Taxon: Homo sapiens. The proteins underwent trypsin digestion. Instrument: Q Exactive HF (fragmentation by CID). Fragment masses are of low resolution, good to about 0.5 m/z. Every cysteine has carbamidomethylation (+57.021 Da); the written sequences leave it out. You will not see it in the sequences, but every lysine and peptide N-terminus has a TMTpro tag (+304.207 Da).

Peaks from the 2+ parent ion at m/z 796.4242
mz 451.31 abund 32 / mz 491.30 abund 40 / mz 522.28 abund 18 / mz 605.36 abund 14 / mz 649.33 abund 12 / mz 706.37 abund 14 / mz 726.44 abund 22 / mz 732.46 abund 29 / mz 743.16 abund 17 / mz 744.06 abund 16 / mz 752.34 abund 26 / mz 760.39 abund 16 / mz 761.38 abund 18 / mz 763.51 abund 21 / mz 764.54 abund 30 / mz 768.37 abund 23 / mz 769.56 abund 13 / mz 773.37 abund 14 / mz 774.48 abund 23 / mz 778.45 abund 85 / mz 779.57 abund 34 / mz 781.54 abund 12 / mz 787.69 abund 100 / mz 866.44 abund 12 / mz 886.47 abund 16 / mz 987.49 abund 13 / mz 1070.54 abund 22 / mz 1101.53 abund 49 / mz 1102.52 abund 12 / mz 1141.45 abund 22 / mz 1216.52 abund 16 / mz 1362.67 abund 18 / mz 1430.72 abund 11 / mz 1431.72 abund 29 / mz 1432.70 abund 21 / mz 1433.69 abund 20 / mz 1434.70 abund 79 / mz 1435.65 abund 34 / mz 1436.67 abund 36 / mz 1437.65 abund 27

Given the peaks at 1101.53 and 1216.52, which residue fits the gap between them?
Between the peaks lies a gap of 114.99, matching aspartate (D), for which the residue mass is 115.03.

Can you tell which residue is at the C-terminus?
Lysine, K.

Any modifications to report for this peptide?
No reportable modification.

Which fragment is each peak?
451.31 y1, 522.28 y2, 726.44 y4, 886.47 y5, 987.49 y6, 1101.53 y7, 1216.52 y8, 491.30 b2, 605.36 b3, 706.37 b4, 866.44 b5, 1070.54 b7, 1141.45 b8, 787.69 parent-H2O^2, 1102.52 y7 13C

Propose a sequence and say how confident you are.
ADNTCGFAK
Posterior probability: 0.99

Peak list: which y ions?
y1, y2, y4, y5, y6, y7 and y8.